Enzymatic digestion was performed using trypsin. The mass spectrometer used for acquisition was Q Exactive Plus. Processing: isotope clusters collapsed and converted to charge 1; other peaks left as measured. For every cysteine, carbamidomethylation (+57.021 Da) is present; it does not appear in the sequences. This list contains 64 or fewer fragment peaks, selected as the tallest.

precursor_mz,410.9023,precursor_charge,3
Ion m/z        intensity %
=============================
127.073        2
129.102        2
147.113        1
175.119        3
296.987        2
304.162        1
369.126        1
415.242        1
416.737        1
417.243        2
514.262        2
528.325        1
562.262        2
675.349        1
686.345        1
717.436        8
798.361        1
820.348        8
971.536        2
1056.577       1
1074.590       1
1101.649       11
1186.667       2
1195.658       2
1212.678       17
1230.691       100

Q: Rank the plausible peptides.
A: ELRDTALTRR
Certainty: confident
Not ruled out: n/a

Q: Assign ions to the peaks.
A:
175.119	y1
415.242	y3-NH3
416.737	y7 2+
514.262	b4
528.325	y4-NH3
686.345	b6
717.436	y6
971.536	y8-NH3
1056.577	b9
1101.649	y9
1230.691	prec

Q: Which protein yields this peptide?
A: PDZ domain-containing protein 8 (PDZD8, Q8NEN9), residues 108 to 117.

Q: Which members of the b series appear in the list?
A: b4, b6 and b9.

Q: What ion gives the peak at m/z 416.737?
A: What appears at m/z 416.737 is y7 2+, namely the last 7 residues (DTALTRR), charge 2+.

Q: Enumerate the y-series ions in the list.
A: y1, y6, y7 and y9.